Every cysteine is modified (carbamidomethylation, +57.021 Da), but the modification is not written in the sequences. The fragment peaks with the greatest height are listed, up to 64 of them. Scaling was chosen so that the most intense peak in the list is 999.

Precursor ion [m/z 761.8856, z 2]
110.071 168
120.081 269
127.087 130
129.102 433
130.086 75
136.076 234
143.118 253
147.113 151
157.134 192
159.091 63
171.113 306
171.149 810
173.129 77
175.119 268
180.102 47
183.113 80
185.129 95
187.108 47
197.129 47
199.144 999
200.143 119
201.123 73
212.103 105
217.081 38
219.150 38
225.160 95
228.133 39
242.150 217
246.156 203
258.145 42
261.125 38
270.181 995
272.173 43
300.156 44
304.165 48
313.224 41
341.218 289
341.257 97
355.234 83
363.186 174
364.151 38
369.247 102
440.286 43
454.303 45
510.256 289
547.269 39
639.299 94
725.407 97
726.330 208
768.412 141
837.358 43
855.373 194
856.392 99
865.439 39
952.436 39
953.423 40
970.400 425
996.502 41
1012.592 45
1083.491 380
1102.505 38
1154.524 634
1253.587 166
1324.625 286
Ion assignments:
  120.081 immonium F
  129.102 y1-H2O
  130.086 y1-NH3
  143.118 VA-CO internal
  147.113 y1
  157.134 AI-CO internal
  171.113 VA internal
  171.149 a2
  185.129 AI internal
  199.144 b2
  217.081 ES internal
  242.150 AVA internal
  258.145 y2-H2O
  270.181 b3
  300.156 AID internal
  341.218 VAVA internal
  341.257 a4
  355.234 AVAI internal
  363.186 y3
  364.151 SEF internal
  369.247 b4
  440.286 b5
  510.256 y4
  639.299 y5
  726.330 y6
  837.358 y7-H2O
  855.373 y7
  970.400 y8
  1083.491 y9
  1154.524 y10
  1253.587 y11
  1324.625 y12
First choice: VVAVAIDESEFSEK (confidence 99%)
Mods: none | Elemental formula: C67H107N15O25 | Error: +0.3 ppm | Matched intensity: 76% | Residues whose order the peaks leave open: S12-E13

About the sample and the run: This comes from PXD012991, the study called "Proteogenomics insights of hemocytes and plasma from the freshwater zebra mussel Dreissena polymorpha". Taxon: Dreissena polymorpha. Enzyme used for proteolysis: trypsin. Data were collected on Q Exactive.